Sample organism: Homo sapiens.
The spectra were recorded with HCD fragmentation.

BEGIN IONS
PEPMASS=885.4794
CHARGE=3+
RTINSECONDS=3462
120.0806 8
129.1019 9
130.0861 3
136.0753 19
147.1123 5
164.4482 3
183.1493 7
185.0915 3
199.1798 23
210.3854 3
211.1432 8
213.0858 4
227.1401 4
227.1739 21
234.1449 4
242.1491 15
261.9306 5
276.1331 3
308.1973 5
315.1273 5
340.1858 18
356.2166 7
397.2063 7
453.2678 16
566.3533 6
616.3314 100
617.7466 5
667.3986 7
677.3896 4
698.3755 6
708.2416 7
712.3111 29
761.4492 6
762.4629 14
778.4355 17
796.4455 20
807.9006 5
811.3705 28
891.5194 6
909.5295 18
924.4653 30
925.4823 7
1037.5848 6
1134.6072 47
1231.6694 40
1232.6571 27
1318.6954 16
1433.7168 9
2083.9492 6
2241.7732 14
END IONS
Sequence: ILQ[+0.9840]TPIEIIQADSPPIIVGEEYSK
Assignment confidence: secure, 99%
Also possible: none
PTMs: deamidation on Q3 | Monoisotopic mass: 2653.4102 Da | Precursor mass error: +2.3 ppm | Share of listed intensity explained: 81% | Bond coverage: 15 of 23 | From protein: Deubiquitinase OTUD6B (OTUD6B, Q8N6M0) | Order not shown by the fragments: T4-I6, I9-A11, P15-I16, G19-E21
Ions assigned: y11++ (616.3314), y10+ (1134.6072), y11+ (1231.6694), y8+ (924.4653), y6+ (712.3111), y7+ (811.3705), a2+ (199.1798), b2+ (227.1739), b7+ (796.4455), imm(Y) (136.0753), b8+ (909.5295), internal PIE (340.1858), b7-H2O+ (778.4355), internal PIEI (453.2678), y12+ (1318.6954), internal IQ (242.1491), y1-H2O+ (129.1019), y13+ (1433.7168), internal PI (211.1432), b3+ (356.2166), y3+ (397.2063), internal PI-CO (183.1493), b6+ (667.3986), b8-H2O+ (891.5194), internal PIEII (566.3533), y1+ (147.1123), y15-H2O++ (807.9006), internal QAD (315.1273), internal PPI (308.1973), y2+ (234.1449), internal SP (185.0915), y1-NH3+ (130.0861)